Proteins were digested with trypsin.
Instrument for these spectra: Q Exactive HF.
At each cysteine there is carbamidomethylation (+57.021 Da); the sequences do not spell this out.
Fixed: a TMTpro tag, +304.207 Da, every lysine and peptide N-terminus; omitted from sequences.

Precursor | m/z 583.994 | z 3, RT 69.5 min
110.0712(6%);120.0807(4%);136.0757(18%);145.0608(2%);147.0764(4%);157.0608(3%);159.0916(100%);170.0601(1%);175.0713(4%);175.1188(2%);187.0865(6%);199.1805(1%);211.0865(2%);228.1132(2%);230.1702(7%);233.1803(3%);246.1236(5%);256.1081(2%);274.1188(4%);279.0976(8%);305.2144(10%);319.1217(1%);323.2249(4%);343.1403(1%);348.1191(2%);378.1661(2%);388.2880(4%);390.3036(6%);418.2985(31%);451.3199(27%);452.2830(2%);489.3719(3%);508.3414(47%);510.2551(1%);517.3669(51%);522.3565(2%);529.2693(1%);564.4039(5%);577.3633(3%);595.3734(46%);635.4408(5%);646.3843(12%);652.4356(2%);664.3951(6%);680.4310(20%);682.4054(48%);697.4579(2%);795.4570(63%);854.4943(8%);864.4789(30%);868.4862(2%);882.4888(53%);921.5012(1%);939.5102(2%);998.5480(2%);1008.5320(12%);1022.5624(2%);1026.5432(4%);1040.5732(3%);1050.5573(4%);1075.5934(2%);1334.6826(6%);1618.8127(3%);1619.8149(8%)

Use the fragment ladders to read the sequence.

The precursor sits at m/z 583.994 with charge 3+, so the neutral mass is 1748.960 Da.

With water plus a proton (19.018) as the starting point, the y ladder from the C-terminus reads:
y1 451.3199: +432.3021 = K(+304.21)
y2 508.3414: +57.0215 = G
y3 595.3734: +87.0320 = S
y4 682.4054: +87.0320 = S
y5 868.4862: +186.0808 = W
MH+ minus the last y ion: 881.48 = a gap that this step does not resolve

The b series goes from the N-terminus, and its starting value is a proton (1.007):
b1 418.2985: +417.2912 = L/I with the terminal +304.21
b2 517.3669: +99.0684 = V
b3 680.4310: +163.0641 = Y
b4 795.4570: +115.0260 = D
b5 882.4888: +87.0318 = S

Match = LVYDSWSSGK, mass (calc.) = 1748.959 Da. The steps do not tell L from I, so the letters chosen there are not shown by the ladders.

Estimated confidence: 99%
Fragment assignments:
451.3199: y1
508.3414: y2
595.3734: y3
682.4054: y4
868.4862: y5
418.2985: b1
517.3669: b2
680.4310: b3
795.4570: b4
882.4888: b5
577.3633: y3-18
664.3951: y4-18
864.4789: b5-18
1050.5573: b6-18
390.3036: a1
489.3719: a2
652.4356: a3
854.4943: a5
145.0608: internal SG
147.0764: internal SS-28
157.0608: internal SS-18
175.0713: internal SS
246.1236: internal SW-28
256.1081: internal SW-18
274.1188: internal SW
279.0976: internal YD
378.1661: internal VYD
136.0757: imm(Y)
159.0916: imm(W)
305.2144: tag ion